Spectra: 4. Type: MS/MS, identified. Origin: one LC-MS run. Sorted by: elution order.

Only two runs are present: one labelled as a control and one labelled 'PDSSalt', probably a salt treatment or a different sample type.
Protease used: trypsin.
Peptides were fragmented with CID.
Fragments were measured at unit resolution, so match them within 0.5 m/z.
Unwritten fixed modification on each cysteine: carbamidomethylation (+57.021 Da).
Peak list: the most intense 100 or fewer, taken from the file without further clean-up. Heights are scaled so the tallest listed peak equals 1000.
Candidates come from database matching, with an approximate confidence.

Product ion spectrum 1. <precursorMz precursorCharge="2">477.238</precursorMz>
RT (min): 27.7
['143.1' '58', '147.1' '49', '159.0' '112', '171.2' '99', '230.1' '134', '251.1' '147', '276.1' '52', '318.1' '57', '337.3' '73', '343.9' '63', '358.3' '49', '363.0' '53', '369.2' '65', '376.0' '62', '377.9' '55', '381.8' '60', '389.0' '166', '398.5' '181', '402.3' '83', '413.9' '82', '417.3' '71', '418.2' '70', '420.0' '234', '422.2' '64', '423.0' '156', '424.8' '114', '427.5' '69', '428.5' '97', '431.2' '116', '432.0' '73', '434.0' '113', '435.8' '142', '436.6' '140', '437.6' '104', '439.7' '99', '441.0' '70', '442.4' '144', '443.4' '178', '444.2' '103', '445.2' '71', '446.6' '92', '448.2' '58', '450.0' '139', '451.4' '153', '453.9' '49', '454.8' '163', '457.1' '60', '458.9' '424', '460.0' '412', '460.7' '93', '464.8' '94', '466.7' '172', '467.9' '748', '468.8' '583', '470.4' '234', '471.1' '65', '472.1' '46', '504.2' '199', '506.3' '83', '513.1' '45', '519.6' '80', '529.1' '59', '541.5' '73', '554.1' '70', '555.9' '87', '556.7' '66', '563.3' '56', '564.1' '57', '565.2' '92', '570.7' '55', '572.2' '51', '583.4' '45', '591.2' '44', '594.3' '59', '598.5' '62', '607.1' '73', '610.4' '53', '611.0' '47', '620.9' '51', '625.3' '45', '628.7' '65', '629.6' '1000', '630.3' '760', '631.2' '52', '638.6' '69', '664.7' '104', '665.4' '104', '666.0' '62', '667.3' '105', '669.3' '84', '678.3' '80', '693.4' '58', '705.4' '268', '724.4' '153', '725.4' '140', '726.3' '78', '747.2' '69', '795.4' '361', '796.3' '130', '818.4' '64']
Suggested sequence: SAAGYDLTR
Estimated confidence: 99%
Close rivals: none close
Matched intensity: 19%
Ions assigned:
ion	m/z
y(2)	276.1
y(3)	389.0
y(4)	504.2
y(5)	667.3
y(6)	724.4
y(7)	795.4
b(2)	159.0
b(3)	230.1
b(5)	450.0
b(6)	565.2
b(7)	678.3
prec-H2O++	467.9
y(7) isotope	796.3

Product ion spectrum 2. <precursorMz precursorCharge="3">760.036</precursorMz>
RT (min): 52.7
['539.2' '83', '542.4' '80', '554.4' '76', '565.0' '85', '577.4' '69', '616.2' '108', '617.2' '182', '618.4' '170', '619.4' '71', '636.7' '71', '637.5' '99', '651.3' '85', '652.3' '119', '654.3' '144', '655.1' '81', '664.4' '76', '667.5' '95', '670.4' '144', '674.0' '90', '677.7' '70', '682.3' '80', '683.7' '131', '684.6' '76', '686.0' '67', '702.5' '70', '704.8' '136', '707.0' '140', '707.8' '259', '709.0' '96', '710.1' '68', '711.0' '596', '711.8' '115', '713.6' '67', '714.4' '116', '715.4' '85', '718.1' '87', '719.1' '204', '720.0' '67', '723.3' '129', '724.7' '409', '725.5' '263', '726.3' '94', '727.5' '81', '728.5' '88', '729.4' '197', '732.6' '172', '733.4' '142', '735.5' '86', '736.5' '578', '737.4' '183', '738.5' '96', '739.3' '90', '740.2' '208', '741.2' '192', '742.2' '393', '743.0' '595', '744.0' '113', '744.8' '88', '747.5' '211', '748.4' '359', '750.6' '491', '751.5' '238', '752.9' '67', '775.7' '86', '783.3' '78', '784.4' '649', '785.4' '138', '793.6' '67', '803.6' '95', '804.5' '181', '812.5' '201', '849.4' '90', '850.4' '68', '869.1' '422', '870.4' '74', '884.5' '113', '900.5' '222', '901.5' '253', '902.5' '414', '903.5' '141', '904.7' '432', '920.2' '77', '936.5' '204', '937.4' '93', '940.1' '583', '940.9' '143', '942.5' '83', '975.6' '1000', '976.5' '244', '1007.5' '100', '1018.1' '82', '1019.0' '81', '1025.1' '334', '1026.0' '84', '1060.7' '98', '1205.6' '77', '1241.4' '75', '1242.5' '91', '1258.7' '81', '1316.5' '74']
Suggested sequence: TGAVAAALQSTDDDPVDPHLER
Estimated confidence: 99%
Close rivals: none close
Matched intensity: 24%
Ions assigned:
ion	m/z
y(4)	554.4
y(5)	651.3
y(11)++	654.3
y(12)++	704.8
y(13)++	748.4
y(14)++	812.5
y(15)++	869.1
y(16)++	904.7
y(17)++	940.1
y(18)++	975.6
y(19)++	1025.1
y(20)++	1060.7
b(7)	542.4
b(9)	783.3
b(10)	870.4
b(14)	1316.5

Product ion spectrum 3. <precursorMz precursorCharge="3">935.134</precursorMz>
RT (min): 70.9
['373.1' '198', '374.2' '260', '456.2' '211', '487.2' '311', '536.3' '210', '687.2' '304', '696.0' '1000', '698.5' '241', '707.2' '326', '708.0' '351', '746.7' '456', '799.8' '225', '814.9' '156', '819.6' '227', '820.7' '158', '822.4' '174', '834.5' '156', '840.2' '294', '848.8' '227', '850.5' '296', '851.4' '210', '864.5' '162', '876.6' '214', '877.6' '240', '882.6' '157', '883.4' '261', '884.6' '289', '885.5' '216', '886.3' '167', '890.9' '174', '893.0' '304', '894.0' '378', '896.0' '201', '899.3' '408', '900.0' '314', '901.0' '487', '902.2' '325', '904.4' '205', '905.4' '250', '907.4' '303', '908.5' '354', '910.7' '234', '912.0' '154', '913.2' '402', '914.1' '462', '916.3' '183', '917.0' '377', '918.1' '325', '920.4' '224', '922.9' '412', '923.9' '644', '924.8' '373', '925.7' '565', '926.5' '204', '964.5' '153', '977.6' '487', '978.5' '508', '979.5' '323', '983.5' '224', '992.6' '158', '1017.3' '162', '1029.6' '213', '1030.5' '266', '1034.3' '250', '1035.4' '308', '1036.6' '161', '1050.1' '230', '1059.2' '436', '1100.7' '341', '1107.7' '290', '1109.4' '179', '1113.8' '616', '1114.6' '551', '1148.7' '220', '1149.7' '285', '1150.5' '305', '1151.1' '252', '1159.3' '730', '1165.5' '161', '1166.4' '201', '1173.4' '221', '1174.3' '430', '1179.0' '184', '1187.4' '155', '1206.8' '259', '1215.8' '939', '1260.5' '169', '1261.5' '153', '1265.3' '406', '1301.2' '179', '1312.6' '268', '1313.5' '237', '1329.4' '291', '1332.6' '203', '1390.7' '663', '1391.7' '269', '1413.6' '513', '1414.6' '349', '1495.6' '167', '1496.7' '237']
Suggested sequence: VLGWEVSHGAEFTPDAEGAYTVIVQK
Estimated confidence: 99%
Close rivals: none close
Matched intensity: 41%
Ions assigned:
ion	m/z
y(3)	374.2
y(4)	487.2
y(6)	687.2
y(7)	850.5
y(9)	978.5
y(10)	1107.7
y(13)	1390.7
y(13)++	696.0
y(14)++	746.7
y(16)++	884.6
y(17)++	920.4
y(19)++	1017.3
b(4)	456.2
b(8)	908.5
b(11)	1165.5
b(12)	1312.6
b(13)	1413.6
b(13)++	707.2
b(16)++	848.8
b(17)++	913.2
b(19)++	977.6
b(20)++	1059.2
b(21)++	1109.4
b(22)++	1159.3
b(23)++	1215.8
b(24)++	1265.3
b(25)++	1329.4
b(13)-H2O++	698.5
b(20)-H2O++	1050.1
b(17)-H2O++ or y(8)-NH3	904.4
y(9) isotope	979.5
b(12) isotope	1313.5
y(13) isotope	1391.7
b(13) isotope	1414.6

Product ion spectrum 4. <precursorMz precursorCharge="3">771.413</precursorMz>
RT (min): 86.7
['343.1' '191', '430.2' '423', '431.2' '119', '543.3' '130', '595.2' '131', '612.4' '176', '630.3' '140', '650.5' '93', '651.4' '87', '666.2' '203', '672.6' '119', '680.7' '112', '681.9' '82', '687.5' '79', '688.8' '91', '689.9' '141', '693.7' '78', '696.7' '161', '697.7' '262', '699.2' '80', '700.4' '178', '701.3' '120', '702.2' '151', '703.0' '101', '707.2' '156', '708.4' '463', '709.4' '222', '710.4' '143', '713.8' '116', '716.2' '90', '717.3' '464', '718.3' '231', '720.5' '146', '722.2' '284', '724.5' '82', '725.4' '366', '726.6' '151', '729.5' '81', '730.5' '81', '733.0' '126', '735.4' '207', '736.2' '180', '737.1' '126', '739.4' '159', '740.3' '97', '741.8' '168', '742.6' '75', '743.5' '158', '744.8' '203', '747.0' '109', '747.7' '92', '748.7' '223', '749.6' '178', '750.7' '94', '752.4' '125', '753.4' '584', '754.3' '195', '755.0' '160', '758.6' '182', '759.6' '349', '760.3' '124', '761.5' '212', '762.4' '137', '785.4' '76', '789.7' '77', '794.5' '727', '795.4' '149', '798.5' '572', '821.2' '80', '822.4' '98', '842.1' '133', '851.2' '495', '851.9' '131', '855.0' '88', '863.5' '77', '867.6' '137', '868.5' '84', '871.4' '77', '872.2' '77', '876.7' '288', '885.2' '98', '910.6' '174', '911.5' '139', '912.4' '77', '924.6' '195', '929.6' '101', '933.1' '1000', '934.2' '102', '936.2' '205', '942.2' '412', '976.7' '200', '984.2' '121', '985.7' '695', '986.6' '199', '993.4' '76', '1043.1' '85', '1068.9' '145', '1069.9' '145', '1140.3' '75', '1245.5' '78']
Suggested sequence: LNTLGLLPTNASDWVSSLSPAR
Estimated confidence: 90%
Close rivals: none close
Matched intensity: 42%
Ions assigned:
ion	m/z
y(3)	343.1
y(4)	430.2
y(5)	543.3
y(6)	630.3
y(7)	717.3
y(15)++	794.5
y(16)++	851.2
y(18)++	936.2
y(20)++	1043.1
b(6)	612.4
b(7)	725.4
b(8)	822.4
b(15)++	798.5
b(18)++	942.2
b(19)++	985.7
b(21)++	1069.9
y(7)-H2O	699.2
y(15)-H2O++	785.4
b(7)-NH3	708.4
b(18)-H2O++	933.1
b(16)++ or y(16)-H2O++	842.1
y(4) isotope	431.2
b(7)-NH3 isotope	709.4
y(7) isotope	718.3
b(7) isotope	726.6